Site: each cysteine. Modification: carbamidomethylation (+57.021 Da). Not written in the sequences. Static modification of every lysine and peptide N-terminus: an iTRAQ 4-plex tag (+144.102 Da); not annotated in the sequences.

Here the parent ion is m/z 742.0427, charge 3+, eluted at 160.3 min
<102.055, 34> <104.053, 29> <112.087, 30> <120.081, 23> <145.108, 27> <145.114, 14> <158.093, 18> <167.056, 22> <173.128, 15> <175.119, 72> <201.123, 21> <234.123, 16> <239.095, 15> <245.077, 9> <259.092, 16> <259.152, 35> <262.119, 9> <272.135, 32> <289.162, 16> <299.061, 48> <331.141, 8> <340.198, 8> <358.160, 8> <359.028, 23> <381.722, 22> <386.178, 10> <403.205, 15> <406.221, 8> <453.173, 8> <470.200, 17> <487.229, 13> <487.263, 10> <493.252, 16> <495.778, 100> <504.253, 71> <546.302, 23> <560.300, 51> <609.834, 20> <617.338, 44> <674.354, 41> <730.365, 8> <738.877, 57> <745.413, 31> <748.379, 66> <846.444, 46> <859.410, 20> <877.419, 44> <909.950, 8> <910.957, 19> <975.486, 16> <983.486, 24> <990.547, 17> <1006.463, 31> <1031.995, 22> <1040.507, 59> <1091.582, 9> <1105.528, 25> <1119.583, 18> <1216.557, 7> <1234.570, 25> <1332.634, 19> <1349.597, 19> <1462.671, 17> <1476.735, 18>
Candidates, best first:
#1 NFSLRIDEVEEMLTNNR (prob. 0.99)
Mods: only the fixed ones
Elemental formula: C91[13C]3H154N27[15N]O32S
Mass error: -0.6 ppm
Explained intensity: 76%
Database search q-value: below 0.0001
Protein: NADH dehydrogenase [ubiquinone] iron-sulfur protein 2, mitochondrial (Ndufs2, Q91WD5)
Fragment matches: Imm-E (102.055); Imm-M (104.053); Imm-R-NH3 (112.087); Imm-F (120.081); intact tag (145.108); y1-NH3 (158.093); SL-CO internal (173.128); y1 (175.119); SL internal (201.123); DE internal (245.077); EE internal (259.092); b1 (259.152); y2-NH3 (272.135); y2 (289.162); IDE internal (358.160); b5++ (381.722); y3-NH3 (386.178); y3 (403.205); b2 (406.221); y4-NH3 (487.229); b7-NH3++ (487.263); b3 (493.252); b7++ (495.778); y4 (504.253); b8++ (560.300); b9++ (609.834); y5 (617.338); b10++ (674.354); y6-H2O (730.365); b11++ (738.877); b5-NH3 (745.413); y6 (748.379); y7-H2O (859.410); y7 (877.419); y15++ (909.950); y16++ (983.486); b7 (990.547); y8 (1006.463); y9 (1105.528); b8 (1119.583); y10-H2O (1216.557); y10 (1234.570); y11 (1349.597); y12 (1462.671); b11 (1476.735)

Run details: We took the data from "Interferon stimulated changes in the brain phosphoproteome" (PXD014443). Species of origin: Mus musculus. The sample: material: primary astrocytes; extract: singly phosphorylated peptides; fraction: 2. Enzymatic digestion was performed using trypsin. Measured on Q Exactive.